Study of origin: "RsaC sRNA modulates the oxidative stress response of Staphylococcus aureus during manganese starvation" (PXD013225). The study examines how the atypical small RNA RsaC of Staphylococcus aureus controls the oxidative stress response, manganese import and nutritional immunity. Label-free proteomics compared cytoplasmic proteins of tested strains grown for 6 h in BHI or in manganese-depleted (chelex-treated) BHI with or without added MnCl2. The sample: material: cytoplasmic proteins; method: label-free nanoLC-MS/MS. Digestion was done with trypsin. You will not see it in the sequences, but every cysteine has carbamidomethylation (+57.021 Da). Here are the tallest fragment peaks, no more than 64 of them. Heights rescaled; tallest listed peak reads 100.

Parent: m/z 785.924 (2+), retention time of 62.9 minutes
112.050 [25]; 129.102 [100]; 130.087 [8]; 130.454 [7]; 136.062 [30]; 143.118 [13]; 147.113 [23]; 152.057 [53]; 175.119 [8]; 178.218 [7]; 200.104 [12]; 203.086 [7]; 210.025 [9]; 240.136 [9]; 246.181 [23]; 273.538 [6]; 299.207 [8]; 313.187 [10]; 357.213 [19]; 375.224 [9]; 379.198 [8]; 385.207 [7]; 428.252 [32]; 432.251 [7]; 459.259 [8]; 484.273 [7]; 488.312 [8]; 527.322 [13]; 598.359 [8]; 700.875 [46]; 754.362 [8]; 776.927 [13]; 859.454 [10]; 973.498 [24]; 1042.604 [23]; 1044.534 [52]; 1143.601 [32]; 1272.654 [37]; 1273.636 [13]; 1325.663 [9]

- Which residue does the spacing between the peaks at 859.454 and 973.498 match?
  That is a gap of 114.044, so it matches asparagine (N) (residue mass 114.043).

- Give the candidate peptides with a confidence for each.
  {"AVKEVANEQNIEVK": "firm, 99%"}

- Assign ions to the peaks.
  147.113 y1 | 246.181 y2 | 375.224 y3 | 488.312 y4 | 859.454 y7 | 973.498 y8 | 1044.534 y9 | 1143.601 y10 | 1272.654 y11 | 700.875 y12++ | 299.207 b3 | 428.252 b4 | 527.322 b5 | 598.359 b6 | 1325.663 b12 | 129.102 y1-H2O | 130.087 y1-NH3 | 357.213 y3-H2O | 143.118 a2 | 776.927 p-H2O++

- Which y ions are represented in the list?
  y1, y2, y3, y4, y7, y8, y9, y10, y11 and y12.

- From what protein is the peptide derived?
  Ribosomal silencing factor RsfS (rsfS, A0AAP7YVT1), residues 54 to 67; number of other genes with the same peptide: 1.

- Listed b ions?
  b3, b4, b5, b6 and b12.